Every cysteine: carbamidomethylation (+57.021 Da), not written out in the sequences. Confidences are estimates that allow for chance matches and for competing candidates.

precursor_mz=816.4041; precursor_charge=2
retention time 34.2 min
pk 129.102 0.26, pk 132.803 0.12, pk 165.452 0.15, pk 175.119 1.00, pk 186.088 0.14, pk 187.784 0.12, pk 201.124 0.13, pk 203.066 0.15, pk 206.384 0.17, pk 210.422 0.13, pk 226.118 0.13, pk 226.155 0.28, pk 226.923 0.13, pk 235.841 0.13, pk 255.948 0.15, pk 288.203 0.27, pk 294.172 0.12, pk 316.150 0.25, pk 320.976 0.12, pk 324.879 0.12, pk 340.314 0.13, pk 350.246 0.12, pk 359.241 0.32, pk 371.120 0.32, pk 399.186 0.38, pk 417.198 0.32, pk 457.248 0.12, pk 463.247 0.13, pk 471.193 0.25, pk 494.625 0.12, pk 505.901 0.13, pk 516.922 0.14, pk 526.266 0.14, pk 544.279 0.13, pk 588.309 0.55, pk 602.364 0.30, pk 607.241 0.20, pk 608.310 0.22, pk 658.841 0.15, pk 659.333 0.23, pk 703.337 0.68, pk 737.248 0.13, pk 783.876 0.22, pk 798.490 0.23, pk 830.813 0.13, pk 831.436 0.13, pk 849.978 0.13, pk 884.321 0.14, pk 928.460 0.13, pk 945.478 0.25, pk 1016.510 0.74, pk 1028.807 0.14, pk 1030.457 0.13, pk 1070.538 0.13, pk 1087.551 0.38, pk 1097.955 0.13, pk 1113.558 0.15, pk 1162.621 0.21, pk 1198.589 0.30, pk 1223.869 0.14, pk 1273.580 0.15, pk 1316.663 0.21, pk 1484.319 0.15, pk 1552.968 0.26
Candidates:
  SDLTQAANKN(deam)NDALR [95%]
Molecular formula: C65H110N22O27
Calculated monoisotopic mass: 1630.7911 Da
Bond coverage: 12 of 14
Protein: Desmin (DES, P17661)
Position in protein: 301-315
Precursor neutral mass: 1630.794 Da
Order taken from the database: S1-D2, N11-D12
Annotation: 175.119 [y1], 186.088 [int. AN], 203.066 [b2], 288.203 [y2], 316.150 [b3], 359.241 [y3], 399.186 [b4-H2O], 417.198 [b4], 544.279 [y10++], 588.309 [y5], 608.310 [y11++], 658.841 [y12++], 703.337 [y6], 831.436 [y7], 928.460 [y8-NH3], 945.478 [y8], 1016.510 [y9], 1087.551 [y10], 1198.589 [y11-NH3], 1273.580 [b12], 1316.663 [y12]

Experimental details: The sample was sourced from Homo sapiens. Conditions of this sample: clinical group: histologically normal; time: adult; material: prostate; extract: SDS-PAGE gel protein fractionation; method: gel fractionation, LTQ Orbitrap Elite; fraction: 14. Fragment ions were generated by HCD.